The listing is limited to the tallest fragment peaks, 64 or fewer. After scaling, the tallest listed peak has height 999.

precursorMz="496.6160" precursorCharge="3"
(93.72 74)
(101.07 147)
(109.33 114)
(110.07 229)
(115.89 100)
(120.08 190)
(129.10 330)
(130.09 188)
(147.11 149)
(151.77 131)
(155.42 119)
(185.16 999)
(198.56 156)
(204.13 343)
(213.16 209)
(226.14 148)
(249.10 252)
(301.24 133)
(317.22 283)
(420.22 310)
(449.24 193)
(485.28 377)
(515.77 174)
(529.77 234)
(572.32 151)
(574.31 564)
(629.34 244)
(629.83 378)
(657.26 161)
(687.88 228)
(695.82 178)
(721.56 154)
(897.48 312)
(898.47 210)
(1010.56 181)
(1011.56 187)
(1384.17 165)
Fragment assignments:
y1: 147.11
y2: 204.13
y3: 317.22
y8: 897.48
y8(2+): 449.24
y9: 1010.56
y10(2+): 574.31
y12(2+): 687.88
b2: 213.16
b9(2+): 529.77
y1-H2O: 129.10
y1-NH3: 130.09
y11-H2O(2+): 629.34
y11-NH3(2+): 629.83
a2: 185.16
Q immonium: 101.07
H immonium: 110.07
y9 M+1: 1011.56
Top candidate: LVQHLSQDHLLGK
Probability correct: 99%
Other candidates: none
Formula: C66H110N20O19 | Theoretical neutral mass: 1486.8256 Da | Matched intensity: 62% | Bond coverage: 9 of 12 | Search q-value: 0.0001 | Neutral mass: 1486.826 Da | Residues whose order the peaks leave open: S6-H9

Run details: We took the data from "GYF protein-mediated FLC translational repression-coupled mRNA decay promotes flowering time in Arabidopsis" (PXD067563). In terms of species, the sample is from Arabidopsis thaliana. enzyme=trypsin. The instrument in this experiment was Orbitrap Eclipse; ions were fragmented by HCD.